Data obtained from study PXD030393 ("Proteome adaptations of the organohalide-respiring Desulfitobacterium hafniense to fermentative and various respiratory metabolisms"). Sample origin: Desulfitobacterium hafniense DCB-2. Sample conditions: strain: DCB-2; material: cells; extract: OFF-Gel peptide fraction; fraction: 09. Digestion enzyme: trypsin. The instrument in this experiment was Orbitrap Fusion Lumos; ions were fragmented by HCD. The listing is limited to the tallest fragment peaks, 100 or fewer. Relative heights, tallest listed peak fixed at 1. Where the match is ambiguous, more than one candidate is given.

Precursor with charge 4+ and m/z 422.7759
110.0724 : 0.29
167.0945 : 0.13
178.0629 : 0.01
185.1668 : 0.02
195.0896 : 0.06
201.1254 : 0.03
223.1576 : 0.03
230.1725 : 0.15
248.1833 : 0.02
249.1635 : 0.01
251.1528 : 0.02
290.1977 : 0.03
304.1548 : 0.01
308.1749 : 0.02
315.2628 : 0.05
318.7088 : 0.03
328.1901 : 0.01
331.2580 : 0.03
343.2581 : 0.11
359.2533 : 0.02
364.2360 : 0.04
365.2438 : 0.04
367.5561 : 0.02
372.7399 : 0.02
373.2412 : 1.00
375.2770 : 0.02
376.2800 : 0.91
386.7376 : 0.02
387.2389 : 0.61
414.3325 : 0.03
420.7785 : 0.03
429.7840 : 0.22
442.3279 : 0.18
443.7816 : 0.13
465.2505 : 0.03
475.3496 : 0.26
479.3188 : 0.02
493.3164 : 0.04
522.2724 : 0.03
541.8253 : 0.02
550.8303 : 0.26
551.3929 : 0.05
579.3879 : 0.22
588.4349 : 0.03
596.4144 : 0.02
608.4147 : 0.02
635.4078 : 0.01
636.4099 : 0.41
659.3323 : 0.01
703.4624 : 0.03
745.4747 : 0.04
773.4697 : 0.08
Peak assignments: 376.2800 (y1+) | 475.3496 (y2+) | 588.4349 (y3+) | 703.4624 (y4+) | 343.2581 (b1+) | 442.3279 (b2+) | 579.3879 (b3+) | 290.1977 (b3++) | 636.4099 (b4+) | 318.7088 (b4++) | 773.4697 (b5+) | 387.2389 (b5++) | 443.7816 (b6++) | 493.3164 (b7++) | 550.8303 (b8++) | 367.5561 (b8+++) | 359.2533 (y1-NH3+) | 541.8253 (b8-H2O++) | 315.2628 (a1+) | 414.3325 (a2+) | 551.3929 (a3+) | 608.4147 (a4+) | 745.4747 (a5+) | 167.0945 (HG-CO internal) | 195.0896 (HG internal) | 223.1576 (HI-CO internal) | 251.1528 (HI internal) | 308.1749 (GHI internal) | 328.1901 (IVD internal) | 465.2505 (HIVD internal) | 110.0724 (immonium H) | 230.1725 (cleaved tag)
Best hit: [TMT6plex]-LVHGHIVDLVK[TMT6plex] 99%
Mods: a TMT 6/10/11-plex tag on the N-terminus and a TMT 6/10/11-plex tag on K11; Formula: C73[13C]8H136N18[15N]2O18; Calculated mass: 1687.0551 Da; Cleavages seen: 10 of 10; Protein's organism: Desulfitobacterium hafniense